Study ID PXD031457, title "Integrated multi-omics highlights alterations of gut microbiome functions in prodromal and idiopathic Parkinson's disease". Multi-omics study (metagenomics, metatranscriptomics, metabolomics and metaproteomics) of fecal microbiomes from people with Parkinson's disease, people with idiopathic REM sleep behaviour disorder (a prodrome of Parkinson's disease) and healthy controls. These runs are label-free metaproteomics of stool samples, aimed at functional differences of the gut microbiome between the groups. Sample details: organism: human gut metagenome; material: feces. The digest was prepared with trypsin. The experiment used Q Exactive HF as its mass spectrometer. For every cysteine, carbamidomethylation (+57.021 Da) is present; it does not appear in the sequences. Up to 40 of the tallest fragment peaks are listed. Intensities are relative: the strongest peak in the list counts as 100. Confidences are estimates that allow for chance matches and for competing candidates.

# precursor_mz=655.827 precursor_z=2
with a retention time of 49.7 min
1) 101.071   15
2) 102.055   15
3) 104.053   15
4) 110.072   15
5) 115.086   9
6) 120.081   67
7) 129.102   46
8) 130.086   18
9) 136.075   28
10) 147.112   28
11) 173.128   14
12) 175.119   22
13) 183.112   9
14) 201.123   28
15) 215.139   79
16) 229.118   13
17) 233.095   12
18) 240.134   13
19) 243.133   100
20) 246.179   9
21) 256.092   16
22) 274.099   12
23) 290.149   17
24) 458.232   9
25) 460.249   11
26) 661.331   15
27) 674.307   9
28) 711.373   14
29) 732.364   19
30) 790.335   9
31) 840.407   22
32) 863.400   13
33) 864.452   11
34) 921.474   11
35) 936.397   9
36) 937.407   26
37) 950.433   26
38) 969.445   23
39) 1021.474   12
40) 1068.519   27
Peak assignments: 102.055 [immonium E] | 129.102 [y1-18] | 130.086 [y1-17] | 136.075 [immonium Y] | 147.112 [y1] | 201.123 [int(EV-28)] | 215.139 [a2] | 229.118 [int(EV)] | 243.133 [b2] | 246.179 [y2] | 840.407 [y7] | 969.445 [y8] | 1068.519 [y9]
Putative peptide: IEVEETNSYVK - more likely than not, 65% or LEVEETNSYVK - less likely, 35%
Leucine and isoleucine cannot be told apart here.
Observed mass: 1309.639 Da